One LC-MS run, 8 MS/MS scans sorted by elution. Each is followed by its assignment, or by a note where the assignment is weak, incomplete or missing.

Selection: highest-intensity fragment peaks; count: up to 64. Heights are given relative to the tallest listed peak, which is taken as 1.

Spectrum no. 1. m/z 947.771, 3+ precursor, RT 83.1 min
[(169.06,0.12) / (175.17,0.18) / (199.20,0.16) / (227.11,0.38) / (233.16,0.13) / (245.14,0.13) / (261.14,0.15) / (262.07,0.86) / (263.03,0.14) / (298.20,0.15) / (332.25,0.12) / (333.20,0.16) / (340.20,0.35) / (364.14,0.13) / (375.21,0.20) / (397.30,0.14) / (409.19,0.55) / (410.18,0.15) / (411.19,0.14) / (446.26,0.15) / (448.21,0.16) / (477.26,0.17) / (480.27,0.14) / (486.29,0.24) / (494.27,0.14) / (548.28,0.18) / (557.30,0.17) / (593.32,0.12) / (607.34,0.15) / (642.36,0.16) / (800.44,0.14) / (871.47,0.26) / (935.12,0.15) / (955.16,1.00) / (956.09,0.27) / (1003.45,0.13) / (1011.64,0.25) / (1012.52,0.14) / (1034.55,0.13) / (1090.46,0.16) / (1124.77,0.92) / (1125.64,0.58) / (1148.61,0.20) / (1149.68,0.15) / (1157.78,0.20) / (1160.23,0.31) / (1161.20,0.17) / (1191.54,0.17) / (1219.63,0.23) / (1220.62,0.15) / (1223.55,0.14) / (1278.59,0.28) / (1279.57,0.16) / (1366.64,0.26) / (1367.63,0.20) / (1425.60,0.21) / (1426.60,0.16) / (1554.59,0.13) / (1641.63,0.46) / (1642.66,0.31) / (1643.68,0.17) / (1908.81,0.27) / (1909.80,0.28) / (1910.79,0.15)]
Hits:
  FNFLAPELPAVSEFSTSETMGHSADR selected as M+1 | 25%
  FN(deam)FLAPELPAVSEFSTSETMGHSADR | 5%
Measured neutral mass: 2840.291 Da (M+1 peak)
Explained peaks, assuming the first: 175.17: y1 | 448.21: y4 | 642.36: y6 | 1003.45: y9 | 1090.46: y10 | 1191.54: y11 | 1278.59: y12 | 1425.60: y13 | 1554.59: y14 | 1641.63: y15 | 548.28: y15+++ | 1908.81: y18 | 955.16: y18++ | 1011.64: y19++ | 1124.77: y21++ | 1160.23: y22++ | 262.07: b2 | 409.19: b3 | 593.32: b5 | 1034.55: b19++ | 245.14: b2-NH3 | 494.27: a4 | 410.18: b3 isotope | 1279.57: y12 isotope | 1426.60: y13 isotope | 1642.66: y15 isotope | 1909.80: y18 isotope

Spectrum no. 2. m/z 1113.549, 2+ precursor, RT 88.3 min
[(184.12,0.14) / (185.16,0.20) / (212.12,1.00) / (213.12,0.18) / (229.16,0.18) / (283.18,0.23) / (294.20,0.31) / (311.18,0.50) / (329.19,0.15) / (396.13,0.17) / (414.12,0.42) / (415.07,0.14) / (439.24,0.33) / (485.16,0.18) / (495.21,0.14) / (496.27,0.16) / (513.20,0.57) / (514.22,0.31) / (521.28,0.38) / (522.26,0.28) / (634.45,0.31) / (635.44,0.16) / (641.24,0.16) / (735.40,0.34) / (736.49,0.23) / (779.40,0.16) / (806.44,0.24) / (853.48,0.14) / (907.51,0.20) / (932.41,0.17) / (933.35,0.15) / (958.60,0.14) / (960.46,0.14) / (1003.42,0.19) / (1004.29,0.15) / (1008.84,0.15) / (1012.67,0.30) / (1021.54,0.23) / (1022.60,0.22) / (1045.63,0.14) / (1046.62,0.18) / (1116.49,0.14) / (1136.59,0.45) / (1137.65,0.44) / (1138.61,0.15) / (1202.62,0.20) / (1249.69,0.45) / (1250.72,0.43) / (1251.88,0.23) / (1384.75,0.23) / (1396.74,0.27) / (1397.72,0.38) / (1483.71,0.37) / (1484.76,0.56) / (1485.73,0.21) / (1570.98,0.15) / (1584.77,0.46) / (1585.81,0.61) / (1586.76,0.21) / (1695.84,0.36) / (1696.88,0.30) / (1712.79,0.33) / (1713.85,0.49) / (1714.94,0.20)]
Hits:
  DSPNVQTSFLDN(deam)TATLNIFK | 80%
Measured neutral mass: 2225.083 Da
Explained peaks: 294.20: y2 | 521.28: y4 | 634.45: y5 | 735.40: y6 | 806.44: y7 | 907.51: y8 | 1397.72: y12 | 1484.76: y13 | 1585.81: y14 | 1713.85: y15 | 1012.67: y18++ | 414.12: b4 | 513.20: b5 | 641.24: b6 | 185.16: b2-H2O | 396.13: b4-H2O | 495.21: b5-H2O | 496.27: b5-NH3 | 485.16: a5 | 415.07: b4 isotope | 635.44: y5 isotope | 1485.73: y13 isotope | 1586.76: y14 isotope | 1714.94: y15 isotope

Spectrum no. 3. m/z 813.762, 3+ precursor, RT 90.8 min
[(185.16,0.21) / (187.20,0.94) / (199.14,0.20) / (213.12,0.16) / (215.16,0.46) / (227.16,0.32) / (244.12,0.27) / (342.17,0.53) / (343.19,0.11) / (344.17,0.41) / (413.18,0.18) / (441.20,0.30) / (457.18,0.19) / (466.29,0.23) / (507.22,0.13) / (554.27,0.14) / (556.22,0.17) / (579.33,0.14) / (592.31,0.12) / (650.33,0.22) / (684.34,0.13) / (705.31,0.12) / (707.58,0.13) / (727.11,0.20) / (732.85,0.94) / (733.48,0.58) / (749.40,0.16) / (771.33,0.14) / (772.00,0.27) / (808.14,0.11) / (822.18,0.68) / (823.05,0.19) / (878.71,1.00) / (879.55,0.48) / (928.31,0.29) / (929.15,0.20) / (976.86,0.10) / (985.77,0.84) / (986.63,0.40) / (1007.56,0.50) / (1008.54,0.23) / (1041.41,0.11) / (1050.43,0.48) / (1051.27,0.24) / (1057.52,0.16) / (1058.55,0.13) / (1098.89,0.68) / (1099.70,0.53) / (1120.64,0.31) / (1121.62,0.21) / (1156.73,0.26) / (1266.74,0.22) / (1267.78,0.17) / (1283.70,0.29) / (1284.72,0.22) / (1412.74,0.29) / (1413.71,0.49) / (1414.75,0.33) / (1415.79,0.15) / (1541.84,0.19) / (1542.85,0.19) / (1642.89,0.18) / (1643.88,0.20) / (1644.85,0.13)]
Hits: unidentified
Measured neutral mass: 2438.264 Da

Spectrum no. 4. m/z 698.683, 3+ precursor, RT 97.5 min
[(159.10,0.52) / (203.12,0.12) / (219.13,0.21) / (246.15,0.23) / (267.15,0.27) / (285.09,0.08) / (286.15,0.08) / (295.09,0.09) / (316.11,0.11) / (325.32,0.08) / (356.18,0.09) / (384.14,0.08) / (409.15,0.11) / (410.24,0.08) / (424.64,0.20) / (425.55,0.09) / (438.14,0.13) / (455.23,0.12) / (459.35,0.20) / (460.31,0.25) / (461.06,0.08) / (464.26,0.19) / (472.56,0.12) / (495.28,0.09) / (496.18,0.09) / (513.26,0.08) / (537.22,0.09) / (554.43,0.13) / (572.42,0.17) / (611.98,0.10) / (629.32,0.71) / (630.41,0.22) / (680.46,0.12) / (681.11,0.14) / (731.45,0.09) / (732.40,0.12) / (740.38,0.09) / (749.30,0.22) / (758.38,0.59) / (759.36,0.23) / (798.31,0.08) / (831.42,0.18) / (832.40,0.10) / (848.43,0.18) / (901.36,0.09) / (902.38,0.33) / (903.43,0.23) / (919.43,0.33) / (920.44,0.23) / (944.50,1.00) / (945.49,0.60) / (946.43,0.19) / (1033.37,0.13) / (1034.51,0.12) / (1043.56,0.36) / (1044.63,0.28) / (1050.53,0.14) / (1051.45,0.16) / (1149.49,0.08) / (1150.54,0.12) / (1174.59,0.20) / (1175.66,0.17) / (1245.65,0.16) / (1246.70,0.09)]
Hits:
  YMNSGPVVAMVWEGLNVVK selected as M+1 | 30%
  YMN(deam)SGPVVAMVWEGLNVVK | 20%
Measured neutral mass: 2093.027 Da (M+1 peak)
Explained peaks, assuming the first: 246.15: y2 | 459.35: y4 | 572.42: y5 | 629.32: y6 | 758.38: y7 | 944.50: y8 | 1043.56: y9 | 1174.59: y10 | 1245.65: y11 | 295.09: b2 | 409.15: b3 | 496.18: b4 | 749.30: b7 | 848.43: b8 | 919.43: b9 | 460.31: b9++ | 1050.53: b10 | 1149.49: b11 | 740.38: y7-H2O | 513.26: y9-H2O++ | 901.36: b9-H2O | 267.15: a2 | 159.10: Imm-W | 630.41: y6 isotope | 759.36: y7 isotope | 920.44: b9 isotope | 945.49: y8 isotope | 1044.63: y9 isotope | 1175.66: y10 isotope | 1246.70: y11 isotope

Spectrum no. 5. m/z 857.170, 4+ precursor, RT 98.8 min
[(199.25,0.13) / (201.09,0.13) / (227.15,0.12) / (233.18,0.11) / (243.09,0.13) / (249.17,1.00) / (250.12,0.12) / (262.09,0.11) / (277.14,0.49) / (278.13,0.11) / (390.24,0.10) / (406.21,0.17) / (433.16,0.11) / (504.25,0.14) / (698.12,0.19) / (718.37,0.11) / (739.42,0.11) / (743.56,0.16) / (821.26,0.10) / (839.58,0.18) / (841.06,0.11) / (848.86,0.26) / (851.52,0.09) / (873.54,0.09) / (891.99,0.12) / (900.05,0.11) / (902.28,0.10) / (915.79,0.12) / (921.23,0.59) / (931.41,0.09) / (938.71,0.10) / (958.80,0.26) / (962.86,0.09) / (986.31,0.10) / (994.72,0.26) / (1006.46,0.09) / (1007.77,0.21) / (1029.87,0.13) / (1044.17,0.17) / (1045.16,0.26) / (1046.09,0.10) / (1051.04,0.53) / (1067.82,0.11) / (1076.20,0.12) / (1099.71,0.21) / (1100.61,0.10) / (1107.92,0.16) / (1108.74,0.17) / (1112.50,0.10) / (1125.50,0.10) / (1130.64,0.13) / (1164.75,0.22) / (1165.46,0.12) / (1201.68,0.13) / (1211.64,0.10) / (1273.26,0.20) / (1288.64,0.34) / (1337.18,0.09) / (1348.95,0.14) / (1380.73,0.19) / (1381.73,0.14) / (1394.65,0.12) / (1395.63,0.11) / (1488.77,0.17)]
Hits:
  YLEFISECIIQVLQSKHPGDFGADAQGAM(ox)NK | 90%
  YLEFISECIIQVLQSKHP(ox)GDFGADAQGAMNK | 5%
Positional isomers that this scan does not fully resolve.
Backbone bonds with an ion: 12 of 30
Organism: Homo sapiens
Measured neutral mass: 3424.651 Da
Explained peaks, assuming the first: 921.23: y9 | 1125.50: y11 | 1394.65: y14 | 994.72: y19++ | 1044.17: y20++ | 1107.92: y21++ | 1164.75: y22++ | 848.86: y24+++ | 1380.73: y26++ | 277.14: b2 | 406.21: b3 | 1211.64: b10 | 1288.64: b23++ | 243.09: y2-H2O | 390.24: y3-H2O | 718.37: y7-NH3 | 249.17: a2 | 891.99: y25+++ or b24-H2O+++ | 1007.77: y28+++ or b17-H2O++ | 1337.18: y25++ or b24-H2O++ | 1395.63: y14 isotope

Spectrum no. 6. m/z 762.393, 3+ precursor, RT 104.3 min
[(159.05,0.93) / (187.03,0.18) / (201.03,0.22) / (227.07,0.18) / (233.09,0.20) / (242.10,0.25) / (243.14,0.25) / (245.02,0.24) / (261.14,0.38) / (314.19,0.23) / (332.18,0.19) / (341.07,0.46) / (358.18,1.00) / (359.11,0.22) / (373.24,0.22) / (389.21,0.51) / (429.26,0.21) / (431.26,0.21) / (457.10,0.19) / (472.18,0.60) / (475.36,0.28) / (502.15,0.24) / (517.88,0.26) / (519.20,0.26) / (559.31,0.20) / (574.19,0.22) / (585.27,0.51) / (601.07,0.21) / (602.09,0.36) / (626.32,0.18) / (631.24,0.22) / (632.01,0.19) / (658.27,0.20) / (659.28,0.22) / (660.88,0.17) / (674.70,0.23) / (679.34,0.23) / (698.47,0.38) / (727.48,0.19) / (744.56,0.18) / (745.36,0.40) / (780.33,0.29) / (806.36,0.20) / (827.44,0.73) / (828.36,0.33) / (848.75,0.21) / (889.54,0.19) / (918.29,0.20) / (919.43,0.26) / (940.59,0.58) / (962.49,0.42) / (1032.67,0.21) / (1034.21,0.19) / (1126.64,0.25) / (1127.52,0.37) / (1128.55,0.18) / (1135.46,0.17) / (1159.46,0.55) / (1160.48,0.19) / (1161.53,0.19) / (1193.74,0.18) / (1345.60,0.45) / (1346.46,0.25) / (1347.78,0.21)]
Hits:
  GLAFIQDPD(-h2o)GYWIEILNPNK | 70%
  GLAFIQD(-h2o)PDGYWIEILNPNK | 15%
Positional isomers that this scan does not fully resolve.
Organism: Homo sapiens
Measured neutral mass: 2284.157 Da
Explained peaks, assuming the first: 261.14: y2 | 358.18: y3 | 472.18: y4 | 585.27: y5 | 698.47: y6 | 827.44: y7 | 940.59: y8 | 1126.64: y9 | 242.10: b3 | 389.21: b4 | 502.15: b5 | 745.36: b7 | 1159.46: b11 | 1345.60: b12 | 159.05: Imm-W | 359.11: y3 isotope | 1160.48: b11 isotope | 1346.46: b12 isotope

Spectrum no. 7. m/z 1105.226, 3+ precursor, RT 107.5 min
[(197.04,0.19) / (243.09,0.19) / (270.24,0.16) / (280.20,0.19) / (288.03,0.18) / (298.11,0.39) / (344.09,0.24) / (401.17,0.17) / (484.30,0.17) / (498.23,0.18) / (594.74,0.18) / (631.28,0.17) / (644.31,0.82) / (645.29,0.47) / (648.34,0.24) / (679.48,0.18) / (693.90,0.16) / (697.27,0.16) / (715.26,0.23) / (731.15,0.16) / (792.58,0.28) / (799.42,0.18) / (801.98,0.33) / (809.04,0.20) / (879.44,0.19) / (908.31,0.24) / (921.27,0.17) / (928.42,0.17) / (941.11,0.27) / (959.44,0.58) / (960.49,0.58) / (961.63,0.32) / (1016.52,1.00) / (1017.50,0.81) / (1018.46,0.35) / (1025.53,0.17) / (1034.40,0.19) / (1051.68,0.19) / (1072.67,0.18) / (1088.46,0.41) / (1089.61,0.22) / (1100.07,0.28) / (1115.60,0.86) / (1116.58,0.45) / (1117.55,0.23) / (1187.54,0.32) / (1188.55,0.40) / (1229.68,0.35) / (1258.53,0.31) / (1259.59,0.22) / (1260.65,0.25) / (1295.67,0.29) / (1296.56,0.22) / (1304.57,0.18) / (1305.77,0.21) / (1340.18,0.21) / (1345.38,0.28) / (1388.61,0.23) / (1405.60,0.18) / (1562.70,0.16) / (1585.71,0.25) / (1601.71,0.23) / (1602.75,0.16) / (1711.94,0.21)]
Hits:
  EALDHMVEYVAQNTPVTWLVGPFAPGITEK selected as M+1 | 55%
  EALDHMVEYVAQN(deam)TPVTWLVGPFAPGITEK | 15%
  EALDHMVEYVAQ(deam)NTPVTWLVGPFAPGITEK | 10%
Organism: Homo sapiens
Measured neutral mass: 3312.656 Da (M+1 peak)
Explained peaks, assuming the first: 644.31: y6 | 715.26: y7 | 959.44: y9 | 1016.52: y10 | 1115.60: y11 | 1711.94: y16 | 697.27: b6 | 1088.46: b9 | 1187.54: b10 | 594.74: b10++ | 1258.53: b11 | 693.90: b12++ | 1601.71: b14 | 941.11: b17-H2O++ | 401.17: a4 | 799.42: y15-NH3++ or y15-H2O++ | 1017.50: y10 isotope | 1089.61: b9 isotope | 1116.58: y11 isotope | 1259.59: b11 isotope | 1602.75: b14 isotope

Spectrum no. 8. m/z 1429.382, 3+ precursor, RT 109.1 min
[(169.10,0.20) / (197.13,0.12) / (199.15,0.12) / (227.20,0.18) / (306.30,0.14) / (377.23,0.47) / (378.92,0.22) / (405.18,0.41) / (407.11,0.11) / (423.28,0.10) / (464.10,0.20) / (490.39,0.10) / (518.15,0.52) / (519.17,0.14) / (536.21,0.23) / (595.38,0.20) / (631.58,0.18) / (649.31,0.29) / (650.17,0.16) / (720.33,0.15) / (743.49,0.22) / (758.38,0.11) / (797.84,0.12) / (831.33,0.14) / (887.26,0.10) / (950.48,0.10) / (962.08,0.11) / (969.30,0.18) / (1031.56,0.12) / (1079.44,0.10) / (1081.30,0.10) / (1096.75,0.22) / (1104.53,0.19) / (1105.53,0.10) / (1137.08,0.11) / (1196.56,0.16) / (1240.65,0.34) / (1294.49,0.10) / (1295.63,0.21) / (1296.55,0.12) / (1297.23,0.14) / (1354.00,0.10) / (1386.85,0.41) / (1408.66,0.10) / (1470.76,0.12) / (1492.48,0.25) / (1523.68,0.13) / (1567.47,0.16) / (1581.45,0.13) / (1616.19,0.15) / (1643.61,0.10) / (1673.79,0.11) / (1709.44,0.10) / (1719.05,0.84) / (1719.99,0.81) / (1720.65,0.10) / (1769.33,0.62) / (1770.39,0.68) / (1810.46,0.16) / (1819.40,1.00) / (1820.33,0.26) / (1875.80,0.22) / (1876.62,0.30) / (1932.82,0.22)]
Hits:
  EPPVLIVTPLEDQQVFVGDRVEMAVEVSEEGAQVMWMK selected as M+1 | 65%
  EPPVLIVTPLEDQ(deam)QVFVGDRVEMAVEVSEEGAQVMWMK | 10%
  EPPVLIVTPLEDQQ(deam)VFVGDRVEMAVEVSEEGAQVMWMK | 10%
Organism: Homo sapiens
Measured neutral mass: 4285.124 Da (M+1 peak)
Explained peaks, assuming the first: 464.10: y3 | 595.38: y4 | 950.48: y8 | 1079.44: y9 | 1295.63: y11 | 1523.68: y13 | 1240.65: y22++ | 1719.05: y30++ | 1769.33: y31++ | 1875.80: y33++ | 1354.00: y36+++ | 227.20: b2 | 423.28: b4 | 536.21: b5 | 649.31: b6 | 405.18: b4-H2O | 518.15: b5-H2O | 831.33: b8-H2O | 199.15: a2 | 720.33: a7 | 1031.56: a10 | 519.17: b5-H2O isotope | 650.17: b6 isotope

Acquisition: The sample was taken from Homo sapiens. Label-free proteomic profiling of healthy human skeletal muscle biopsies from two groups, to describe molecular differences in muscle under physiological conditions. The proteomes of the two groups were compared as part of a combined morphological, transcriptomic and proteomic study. The sample: material: skeletal muscle biopsy; clinical group: healthy (no neuromuscular disorder); extract: whole tissue protein lysate, tryptic digest. Proteolytic enzyme: trypsin. Spectra were recorded on Orbitrap Fusion Lumos using HCD fragmentation. MS2 resolution: low (0.5 m/z tolerance).